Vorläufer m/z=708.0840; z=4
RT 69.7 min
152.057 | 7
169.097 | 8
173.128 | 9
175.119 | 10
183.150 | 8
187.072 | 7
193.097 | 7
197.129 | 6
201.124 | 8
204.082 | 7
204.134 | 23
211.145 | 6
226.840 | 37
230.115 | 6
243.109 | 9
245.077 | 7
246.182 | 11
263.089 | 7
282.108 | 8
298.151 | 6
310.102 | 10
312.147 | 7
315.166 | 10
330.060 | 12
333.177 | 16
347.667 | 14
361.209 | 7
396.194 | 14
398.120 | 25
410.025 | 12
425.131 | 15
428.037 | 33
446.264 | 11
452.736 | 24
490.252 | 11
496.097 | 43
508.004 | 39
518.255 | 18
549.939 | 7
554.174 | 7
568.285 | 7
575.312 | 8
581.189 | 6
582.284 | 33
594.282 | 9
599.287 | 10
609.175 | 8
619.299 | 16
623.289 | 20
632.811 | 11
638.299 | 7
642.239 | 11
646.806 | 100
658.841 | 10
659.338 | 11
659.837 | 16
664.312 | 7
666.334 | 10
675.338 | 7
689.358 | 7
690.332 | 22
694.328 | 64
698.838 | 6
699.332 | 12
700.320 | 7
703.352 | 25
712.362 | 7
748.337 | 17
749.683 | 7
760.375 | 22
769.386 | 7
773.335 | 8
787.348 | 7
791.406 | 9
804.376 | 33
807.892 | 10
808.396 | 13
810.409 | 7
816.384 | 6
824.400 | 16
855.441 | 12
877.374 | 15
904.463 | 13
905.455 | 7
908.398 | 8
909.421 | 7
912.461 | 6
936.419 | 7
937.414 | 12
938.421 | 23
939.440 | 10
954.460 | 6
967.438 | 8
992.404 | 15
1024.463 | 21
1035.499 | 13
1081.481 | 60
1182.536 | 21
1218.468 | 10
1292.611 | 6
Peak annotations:
204.134,y2
333.177,y3
446.264,y4
575.312,y5
690.332,y6
804.376,y7
967.438,y8
1024.463,y9
1081.481,y10
1182.536,y11
623.289,b5
312.147,b5^2
694.328,b6
347.667,b6^2
396.194,b7^2
904.463,b8
452.736,b8^2
1035.499,b9
518.255,b9^2
582.284,b10^2
1292.611,b11
646.806,b11^2
703.352,b12^2
760.375,b13^2
824.400,b14^2
549.939,b14^3
315.166,y3-H2O
787.348,y7-NH3
638.299,b11-NH3^2
666.334,a6
169.097,int. AP
183.150,int. PL-CO
187.072,int. EG
211.145,int. PL
230.115,int. QT
243.109,int. NQ
245.077,int. DE
599.287,int. PLMQE
Possible sequences:
  VDRDHAPLMQEINQTGGYNDEIEGK 99%
Modified residues: none | Elemental formula: C118H185N35O44S | Monoisotopic mass: 2828.3035 Da | Matched intensity: 50% | Cleavages seen: 19 of 24 | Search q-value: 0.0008 | Species: Escherichia coli | Observed mass: 2828.307 Da | Peptide ends: one end was not made by the enzyme

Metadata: The analysed material came from Escherichia coli. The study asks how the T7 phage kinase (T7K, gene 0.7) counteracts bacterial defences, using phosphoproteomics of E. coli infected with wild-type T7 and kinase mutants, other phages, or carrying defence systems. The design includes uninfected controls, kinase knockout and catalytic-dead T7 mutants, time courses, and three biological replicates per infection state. The sample: material: cells. Enzymatic digestion was performed using trypsin. Fragmentation | HCD.